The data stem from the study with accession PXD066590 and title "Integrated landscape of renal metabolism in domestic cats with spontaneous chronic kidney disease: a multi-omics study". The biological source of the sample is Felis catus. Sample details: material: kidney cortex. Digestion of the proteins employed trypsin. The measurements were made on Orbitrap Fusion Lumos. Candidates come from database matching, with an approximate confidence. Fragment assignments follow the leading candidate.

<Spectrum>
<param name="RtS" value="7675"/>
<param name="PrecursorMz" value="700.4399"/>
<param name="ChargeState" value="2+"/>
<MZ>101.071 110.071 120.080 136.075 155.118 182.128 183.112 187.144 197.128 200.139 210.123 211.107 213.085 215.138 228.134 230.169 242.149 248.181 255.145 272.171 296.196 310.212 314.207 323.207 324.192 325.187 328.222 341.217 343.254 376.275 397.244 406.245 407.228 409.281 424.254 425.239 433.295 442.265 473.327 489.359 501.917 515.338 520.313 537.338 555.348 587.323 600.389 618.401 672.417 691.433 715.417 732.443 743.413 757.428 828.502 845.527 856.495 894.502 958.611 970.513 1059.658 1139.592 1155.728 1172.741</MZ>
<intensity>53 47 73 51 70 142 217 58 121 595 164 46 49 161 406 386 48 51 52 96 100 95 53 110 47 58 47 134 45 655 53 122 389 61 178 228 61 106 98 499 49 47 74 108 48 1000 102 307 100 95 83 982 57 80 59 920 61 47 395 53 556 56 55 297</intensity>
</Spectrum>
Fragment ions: 376.28 -> y1 | 489.36 -> y2 | 618.40 -> y3 | 732.44 -> y4 | 845.53 -> y5 | 958.61 -> y6 | 1059.66 -> y7 | 1172.74 -> y8 | 228.13 -> b2 | 341.22 -> b3 | 442.27 -> b4 | 555.35 -> b5 | 600.39 -> y3-18 | 715.42 -> y4-17 | 828.50 -> y5-17 | 210.12 -> b2-18 | 211.11 -> b2-17 | 323.21 -> b3-18 | 324.19 -> b3-17 | 424.25 -> b4-18 | 425.24 -> b4-17 | 537.34 -> b5-18 | 101.07 -> a1 | 200.14 -> a2 | 691.43 -> p-18^2 | 187.14 -> internal-IT-28 | 197.13 -> internal-IT-18 | 215.14 -> internal-IT | 296.20 -> internal-VIT-18 | 310.21 -> internal-ITL-18 | 314.21 -> internal-VIT | 328.22 -> internal-ITL | 230.17 -> intact tag
Peptide: QVITLLNELK(tmt)
ID confidence: 99%
Chemical formula: C61[13C]4H115N14[15N]O18; Mass error: +0.2 ppm; From protein: Acetyl-CoA acyltransferase 1 (ACAA1, A0ABI7WP67); Position in protein: 388-397; Protein's organism: Felis catus; Neutral mass: 1398.865 Da